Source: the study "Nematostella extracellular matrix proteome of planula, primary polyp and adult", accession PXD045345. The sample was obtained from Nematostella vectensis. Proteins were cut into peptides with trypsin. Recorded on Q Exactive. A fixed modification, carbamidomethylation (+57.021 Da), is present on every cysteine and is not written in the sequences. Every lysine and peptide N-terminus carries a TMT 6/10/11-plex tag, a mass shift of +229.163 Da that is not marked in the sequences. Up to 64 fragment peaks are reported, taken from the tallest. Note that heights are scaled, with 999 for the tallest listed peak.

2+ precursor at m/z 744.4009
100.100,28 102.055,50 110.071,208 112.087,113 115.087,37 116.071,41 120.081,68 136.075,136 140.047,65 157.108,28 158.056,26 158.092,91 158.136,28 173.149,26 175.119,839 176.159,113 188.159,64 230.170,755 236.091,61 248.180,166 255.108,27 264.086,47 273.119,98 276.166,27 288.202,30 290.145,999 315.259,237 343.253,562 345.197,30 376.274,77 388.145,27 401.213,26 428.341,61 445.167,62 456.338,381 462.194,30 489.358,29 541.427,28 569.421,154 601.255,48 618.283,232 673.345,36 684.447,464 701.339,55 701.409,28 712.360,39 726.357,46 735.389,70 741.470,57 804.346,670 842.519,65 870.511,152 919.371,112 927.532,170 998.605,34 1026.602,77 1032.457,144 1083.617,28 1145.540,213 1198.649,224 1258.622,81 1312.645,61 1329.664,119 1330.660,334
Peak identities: imm E at 102.055, imm R-NH3 at 112.087, y1-H2O at 157.108, y1-NH3 at 158.092, y1 at 175.119, whole tag at 230.170, y2-NH3 at 273.119, y2 at 290.145, a1 at 315.259, b1 at 343.253, y3-NH3 at 388.145, a2 at 428.341, y4-NH3 at 445.167, b2 at 456.338, y4 at 462.194, a3 at 541.427, b3 at 569.421, y6-NH3 at 601.255, y6 at 618.283, b4 at 684.447, parent-H2O²⁺ at 735.389, b5 at 741.470, y8 at 804.346, a6 at 842.519, b6 at 870.511, y9 at 919.371, b7 at 927.532, a8 at 998.605, b8 at 1026.602, y10 at 1032.457, b9 at 1083.617, y11 at 1145.540, b10 at 1198.649
Proposed peptides: {"LLIDGEGVGDDR": "99%"}
Mods: only the fixed ones; Theoretical neutral mass: 1486.7830 Da; Matched intensity: 77%; Cleavages seen: 11 of 11; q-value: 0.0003; Protein match: THO complex subunit 7 homolog (thoc7, A7RX34); Precursor neutral mass: 1486.787 Da; Order not fixed by the main ion series: none